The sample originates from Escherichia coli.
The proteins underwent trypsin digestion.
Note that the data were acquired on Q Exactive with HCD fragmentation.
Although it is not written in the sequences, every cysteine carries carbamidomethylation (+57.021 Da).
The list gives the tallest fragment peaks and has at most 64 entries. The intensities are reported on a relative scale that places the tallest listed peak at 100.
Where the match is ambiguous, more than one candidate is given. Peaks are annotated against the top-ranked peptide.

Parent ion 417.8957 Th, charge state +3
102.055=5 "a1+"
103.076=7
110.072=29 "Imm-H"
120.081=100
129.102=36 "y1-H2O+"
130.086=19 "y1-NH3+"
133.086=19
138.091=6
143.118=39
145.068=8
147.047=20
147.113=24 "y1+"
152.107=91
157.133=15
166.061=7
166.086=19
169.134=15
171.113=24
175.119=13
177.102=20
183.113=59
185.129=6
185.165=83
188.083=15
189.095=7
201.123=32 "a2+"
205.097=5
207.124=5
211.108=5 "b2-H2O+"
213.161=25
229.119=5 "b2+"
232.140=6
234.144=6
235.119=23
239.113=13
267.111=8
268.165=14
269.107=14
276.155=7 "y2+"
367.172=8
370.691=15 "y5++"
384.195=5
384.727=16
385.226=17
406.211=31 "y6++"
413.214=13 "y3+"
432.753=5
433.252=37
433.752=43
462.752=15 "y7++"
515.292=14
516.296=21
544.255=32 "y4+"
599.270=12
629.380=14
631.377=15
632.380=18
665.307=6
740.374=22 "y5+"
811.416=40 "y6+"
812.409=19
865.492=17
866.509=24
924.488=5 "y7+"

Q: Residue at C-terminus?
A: Residue: lysine (K).

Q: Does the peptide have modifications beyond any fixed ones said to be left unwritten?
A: Yes. What should be reported: crotonylation on K6.

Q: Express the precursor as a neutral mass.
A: The value is 1250.665 Da, the product of (m/z − 1.00728) and 3.

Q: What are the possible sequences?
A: {"EVVLAK(cr)MHEK": 0.99}

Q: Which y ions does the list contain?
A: y1, y2, y3, y4, y5, y6 and y7.

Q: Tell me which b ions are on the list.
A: b2.

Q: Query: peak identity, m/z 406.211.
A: The ion y6++ gives the peak at m/z 406.211; it corresponds to the last 6 residues (AKMHEK), charge 2+.

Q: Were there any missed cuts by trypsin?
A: Zero.